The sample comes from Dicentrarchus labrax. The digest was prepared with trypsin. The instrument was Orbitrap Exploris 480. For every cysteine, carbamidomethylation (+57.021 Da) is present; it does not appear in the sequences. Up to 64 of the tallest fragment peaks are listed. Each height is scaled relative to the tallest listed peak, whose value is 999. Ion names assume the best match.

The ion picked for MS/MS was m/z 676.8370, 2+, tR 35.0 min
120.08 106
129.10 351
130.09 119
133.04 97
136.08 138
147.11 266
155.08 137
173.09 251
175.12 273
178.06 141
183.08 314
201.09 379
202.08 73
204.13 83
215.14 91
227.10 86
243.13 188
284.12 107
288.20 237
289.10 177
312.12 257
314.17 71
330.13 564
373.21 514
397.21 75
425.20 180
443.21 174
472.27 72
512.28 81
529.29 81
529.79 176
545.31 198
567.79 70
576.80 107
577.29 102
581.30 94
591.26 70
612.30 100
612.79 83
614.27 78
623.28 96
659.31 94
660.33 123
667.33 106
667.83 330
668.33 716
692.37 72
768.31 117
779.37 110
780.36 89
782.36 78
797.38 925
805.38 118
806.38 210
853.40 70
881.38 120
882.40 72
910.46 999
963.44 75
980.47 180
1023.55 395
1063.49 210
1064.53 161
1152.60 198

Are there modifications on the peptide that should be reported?
No, there is none to report.

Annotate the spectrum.
910.46: y7
797.38: y6
668.33: y5
330.13: b3
1023.55: y8
201.09: b2
129.10: y1-H2O
667.83: parent-H2O++
183.08: b2-H2O
147.11: y1
312.12: b3-H2O
173.09: a2
1152.60: y9
243.13: internal EL
425.20: b4-H2O
443.21: b4
136.08: Imm-Y
130.09: y1-NH3
779.37: y6-H2O
576.80: y9++
667.33: b6-H2O
581.30: y4
215.14: internal EL-CO
780.36: y6-NH3
512.28: y8++
314.17: internal AEL
567.79: y9-H2O++

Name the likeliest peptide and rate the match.
EAELLESYRDK - 99%

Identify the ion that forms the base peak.
At m/z 910.46: y7, corresponding to the last 7 residues (LESYRDK), charge 1+.